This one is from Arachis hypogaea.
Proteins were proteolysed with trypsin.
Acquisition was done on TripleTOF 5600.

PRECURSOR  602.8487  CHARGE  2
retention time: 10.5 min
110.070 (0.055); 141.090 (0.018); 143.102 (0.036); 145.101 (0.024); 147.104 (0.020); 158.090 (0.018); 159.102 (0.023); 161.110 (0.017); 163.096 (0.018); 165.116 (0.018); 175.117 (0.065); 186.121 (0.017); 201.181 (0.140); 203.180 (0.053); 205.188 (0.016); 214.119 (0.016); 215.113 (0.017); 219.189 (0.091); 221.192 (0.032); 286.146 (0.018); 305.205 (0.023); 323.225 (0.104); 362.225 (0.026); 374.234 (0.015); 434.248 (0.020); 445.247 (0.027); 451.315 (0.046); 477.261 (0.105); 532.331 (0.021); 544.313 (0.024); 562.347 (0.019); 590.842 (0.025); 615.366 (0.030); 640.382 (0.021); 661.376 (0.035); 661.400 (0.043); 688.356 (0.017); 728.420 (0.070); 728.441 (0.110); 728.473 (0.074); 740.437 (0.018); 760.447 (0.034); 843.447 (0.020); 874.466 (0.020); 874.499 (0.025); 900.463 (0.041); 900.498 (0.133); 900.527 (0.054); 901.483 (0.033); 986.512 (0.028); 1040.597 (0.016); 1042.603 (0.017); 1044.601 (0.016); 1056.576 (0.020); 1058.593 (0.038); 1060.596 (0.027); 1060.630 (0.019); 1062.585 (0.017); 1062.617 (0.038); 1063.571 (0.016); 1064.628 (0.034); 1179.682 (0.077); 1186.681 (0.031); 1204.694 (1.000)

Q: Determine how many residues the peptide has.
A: It contains 9 residues.

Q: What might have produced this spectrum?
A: (+304.21)-GDLAVNVGR, confident, 99%

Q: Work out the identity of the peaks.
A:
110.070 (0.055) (none); 141.090 (0.018) (none); 143.102 (0.036) (none); 145.101 (0.024) (none); 147.104 (0.020) (none); 158.090 (0.018) (y_1-NH3); 159.102 (0.023) (none); 161.110 (0.017) (none); 163.096 (0.018) (none); 165.116 (0.018) (none); 175.117 (0.065) (y_1); 186.121 (0.017) (none); 201.181 (0.140) (none); 203.180 (0.053) (none); 205.188 (0.016) (none); 214.119 (0.016) (none); 215.113 (0.017) (y_2-NH3); 219.189 (0.091) (none); 221.192 (0.032) (none); 286.146 (0.018) (none); 305.205 (0.023) (none); 323.225 (0.104) (none); 362.225 (0.026) (none); 374.234 (0.015) (none); 434.248 (0.020) (none); 445.247 (0.027) (y_4); 451.315 (0.046) (none); 477.261 (0.105) (b_2); 532.331 (0.021) (none); 544.313 (0.024) (y_5); 562.347 (0.019) (a_3); 590.842 (0.025) (none); 615.366 (0.030) (y_6); 640.382 (0.021) (none); 661.376 (0.035) (b_4); 661.400 (0.043) (none); 688.356 (0.017) (none); 728.420 (0.070) (none); 728.441 (0.110) (y_7); 728.473 (0.074) (none); 740.437 (0.018) (none); 760.447 (0.034) (b_5); 843.447 (0.020) (none); 874.466 (0.020) (none); 874.499 (0.025) (b_6); 900.463 (0.041) (none); 900.498 (0.133) (none); 900.527 (0.054) (none); 901.483 (0.033) (none); 986.512 (0.028) (none); 1040.597 (0.016) (none); 1042.603 (0.017) (none); 1044.601 (0.016) (none); 1056.576 (0.020) (none); 1058.593 (0.038) (none); 1060.596 (0.027) (none); 1060.630 (0.019) (none); 1062.585 (0.017) (none); 1062.617 (0.038) (none); 1063.571 (0.016) (none); 1064.628 (0.034) (none); 1179.682 (0.077) (none); 1186.681 (0.031) (none); 1204.694 (1.000) (precursor)